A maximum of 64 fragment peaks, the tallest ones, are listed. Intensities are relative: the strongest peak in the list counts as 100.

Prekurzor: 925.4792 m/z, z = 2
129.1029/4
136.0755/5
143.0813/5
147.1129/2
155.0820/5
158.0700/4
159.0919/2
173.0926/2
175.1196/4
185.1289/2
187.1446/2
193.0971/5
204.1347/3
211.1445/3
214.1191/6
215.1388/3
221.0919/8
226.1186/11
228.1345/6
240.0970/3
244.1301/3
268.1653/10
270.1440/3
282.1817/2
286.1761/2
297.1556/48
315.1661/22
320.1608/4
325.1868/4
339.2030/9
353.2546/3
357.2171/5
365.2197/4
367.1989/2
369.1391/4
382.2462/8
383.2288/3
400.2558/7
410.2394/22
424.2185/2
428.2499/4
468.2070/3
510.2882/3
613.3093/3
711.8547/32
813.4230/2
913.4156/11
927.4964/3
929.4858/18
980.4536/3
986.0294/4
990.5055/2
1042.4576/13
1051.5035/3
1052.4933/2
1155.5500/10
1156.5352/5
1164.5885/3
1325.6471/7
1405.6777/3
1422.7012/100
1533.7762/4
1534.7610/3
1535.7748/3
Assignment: AAATIPGLIEGNEYQFR, very high
PTMs: none
Molecular formula: C83H128N22O26
Explained intensity: 71%
Backbone bonds with an ion: 10 of 16
Protein: non-specific serine/threonine protein kinase (PSYICH_LOCUS4557, A0A9P0CR31)
Protein positions: 4598-4614
Marked peaks:
- immonium Y, 136.0755
- b2, 143.0813
- PG internal, 155.0820
- AT internal, 173.0926
- y1, 175.1196
- TI-CO internal, 187.1446
- IP internal, 211.1445
- b3, 214.1191
- TI internal, 215.1388
- AAT-H2O internal, 226.1186
- AAT internal, 244.1301
- IPG internal, 268.1653
- ATI internal, 286.1761
- b4-H2O, 297.1556
- b4, 315.1661
- ATIP internal, 383.2288
- a5, 400.2558
- b5-H2O, 410.2394
- b5, 428.2499
- PGLIE internal, 510.2882
- y4, 613.3093
- y12^2, 711.8547
- y7, 913.4156
- y8, 1042.4576
- y9, 1155.5500
- y11, 1325.6471
- y12-NH3, 1405.6777
- y12, 1422.7012
- y13, 1535.7748

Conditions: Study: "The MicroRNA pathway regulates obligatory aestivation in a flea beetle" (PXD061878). In terms of species, the sample is from Psylliodes chrysocephalus. Conditions of this sample: material: whole body, adult females (pool of 4). The proteins were cleaved with trypsin. Tandem mass spectra were obtained on Q Exactive by means of HCD fragmentation.